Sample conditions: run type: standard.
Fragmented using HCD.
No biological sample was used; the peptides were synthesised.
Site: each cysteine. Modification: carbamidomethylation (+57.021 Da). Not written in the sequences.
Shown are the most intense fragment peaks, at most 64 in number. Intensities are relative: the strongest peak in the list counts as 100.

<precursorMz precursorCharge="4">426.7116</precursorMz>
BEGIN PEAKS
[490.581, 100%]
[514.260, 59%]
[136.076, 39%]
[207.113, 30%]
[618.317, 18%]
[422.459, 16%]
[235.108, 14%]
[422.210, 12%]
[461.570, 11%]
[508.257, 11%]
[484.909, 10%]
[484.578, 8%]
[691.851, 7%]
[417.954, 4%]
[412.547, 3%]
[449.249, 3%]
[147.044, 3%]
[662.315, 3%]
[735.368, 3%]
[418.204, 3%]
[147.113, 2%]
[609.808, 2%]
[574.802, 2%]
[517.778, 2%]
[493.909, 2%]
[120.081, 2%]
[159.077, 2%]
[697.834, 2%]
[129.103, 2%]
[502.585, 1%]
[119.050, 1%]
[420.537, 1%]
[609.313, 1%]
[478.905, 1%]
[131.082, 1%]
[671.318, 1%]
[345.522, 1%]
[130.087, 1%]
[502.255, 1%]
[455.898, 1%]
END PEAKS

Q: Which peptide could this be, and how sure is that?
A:
- YASFSNHQRVHTEK (prob. 99%)

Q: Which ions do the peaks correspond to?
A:
120.081,imm(F)
129.103,y1-18
130.087,y1-17
131.082,internal AS-28
136.076,imm(Y)
147.113,y1
159.077,internal AS
207.113,a2
235.108,b2
345.522,y8^3
412.547,y10^3
422.210,precursor-18^4
422.459,precursor-17^4
449.249,y7^2
461.570,y11^3
490.581,y12^3
514.260,y4
517.778,y8^2
574.802,y9^2
609.313,y10-18^2
609.808,y10-17^2
618.317,y10^2
691.851,y11^2
735.368,y12^2

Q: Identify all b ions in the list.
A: b2.

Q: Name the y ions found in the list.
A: y1, y4, y7, y8, y9, y10, y11 and y12.

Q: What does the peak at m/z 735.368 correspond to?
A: m/z 735.368 = y12^2; the last 12 residues (SFSNHQRVHTEK), charge 2+.